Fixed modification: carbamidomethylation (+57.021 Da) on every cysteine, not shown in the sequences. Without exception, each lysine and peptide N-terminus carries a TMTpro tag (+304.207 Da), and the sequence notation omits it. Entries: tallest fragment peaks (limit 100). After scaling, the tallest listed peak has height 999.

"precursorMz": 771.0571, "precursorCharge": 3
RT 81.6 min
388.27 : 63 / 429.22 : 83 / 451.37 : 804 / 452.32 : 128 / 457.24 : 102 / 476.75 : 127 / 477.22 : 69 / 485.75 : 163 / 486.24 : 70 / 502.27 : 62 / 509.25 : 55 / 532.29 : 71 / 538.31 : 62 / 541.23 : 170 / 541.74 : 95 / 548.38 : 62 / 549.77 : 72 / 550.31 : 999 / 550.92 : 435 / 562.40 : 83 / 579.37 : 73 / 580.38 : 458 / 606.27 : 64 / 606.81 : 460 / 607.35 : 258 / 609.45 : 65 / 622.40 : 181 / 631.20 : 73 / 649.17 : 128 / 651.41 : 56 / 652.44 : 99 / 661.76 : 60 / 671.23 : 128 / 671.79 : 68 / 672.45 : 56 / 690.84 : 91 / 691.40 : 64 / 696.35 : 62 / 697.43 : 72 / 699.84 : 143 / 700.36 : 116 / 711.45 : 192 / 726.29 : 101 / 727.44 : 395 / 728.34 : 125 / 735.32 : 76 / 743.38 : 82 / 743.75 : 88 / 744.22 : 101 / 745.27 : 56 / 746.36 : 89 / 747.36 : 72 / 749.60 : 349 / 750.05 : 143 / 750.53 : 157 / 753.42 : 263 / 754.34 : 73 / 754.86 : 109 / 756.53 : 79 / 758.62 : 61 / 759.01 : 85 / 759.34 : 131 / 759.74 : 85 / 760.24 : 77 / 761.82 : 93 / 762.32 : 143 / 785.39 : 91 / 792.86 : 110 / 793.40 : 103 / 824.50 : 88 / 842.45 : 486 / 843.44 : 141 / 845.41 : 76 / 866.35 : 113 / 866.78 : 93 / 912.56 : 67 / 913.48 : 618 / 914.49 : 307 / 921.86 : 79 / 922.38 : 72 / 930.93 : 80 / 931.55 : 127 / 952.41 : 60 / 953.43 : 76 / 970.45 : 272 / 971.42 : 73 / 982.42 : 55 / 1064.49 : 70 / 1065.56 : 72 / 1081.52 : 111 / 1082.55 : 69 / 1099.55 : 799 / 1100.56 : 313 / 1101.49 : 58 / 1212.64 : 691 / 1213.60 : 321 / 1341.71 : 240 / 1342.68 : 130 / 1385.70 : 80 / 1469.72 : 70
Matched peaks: 451.37 y1, 452.32 y1 iso1, 457.24 b2-18 or b5^2, 485.75 y5^2, 550.31 y6^2 or b6^2, 562.40 y2-18, 580.38 y2, 606.81 y7^2 or b7^2, 622.40 b3, 671.23 b8^2, 690.84 y8-18^2, 699.84 y8^2, 727.44 y3, 728.34 y3 iso1, 735.32 b9^2, 754.86 y9-18^2, 785.39 b4, 792.86 b10^2, 824.50 y4-18, 842.45 y4, 843.44 y4 iso1, 845.41 y10^2, 866.35 b11^2, 913.48 b5, 914.49 b5 iso1, 930.93 b12^2, 952.41 y5-18, 953.43 y5-17, 970.45 y5, 971.42 y5 iso1, 1081.52 b6-18 or y6-18, 1099.55 y6 or b6, 1212.64 y7 or b7, 1341.71 b8, 1342.68 b8 iso1, 1469.72 b9
Hits: {"GLM[+15.9949]YQWIEQDM[+15.9949]EK": 0.99}
Molecular formula: C90[13C]14H161N19[15N]4O31S2 | Theoretical neutral mass: 2310.1521 Da | Precursor mass error: -1.2 ppm | Intensity explained: 57% | Protein match: 5'-nucleotidase domain-containing protein 2 (NT5DC2, Q9H857) | Protein positions: 230-242 | Taxon: Homo sapiens

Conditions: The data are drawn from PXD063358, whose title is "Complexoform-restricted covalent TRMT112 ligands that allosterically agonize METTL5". The sample analysed here came from Homo sapiens. Sample details: strain: Ramos; material: cells; extract: streptavidin enrichment of probe-labelled proteins (protein-directed ABPP); method: TMT multiplex, MS3, Orbitrap; multiplexed conditions: DMSO or competitors FWG-1A, FWG-1B, FWG-2A, FWG-2B (50 µM, 3 h) followed by alkyne probes FWG-3A, FWG-3B, FWG-4A, FWG-4B (10 µM, 1 h); fraction: 07. The sample was digested using trypsin. Tandem mass spectra were obtained by CID. Fragment tolerance: 0.5 m/z.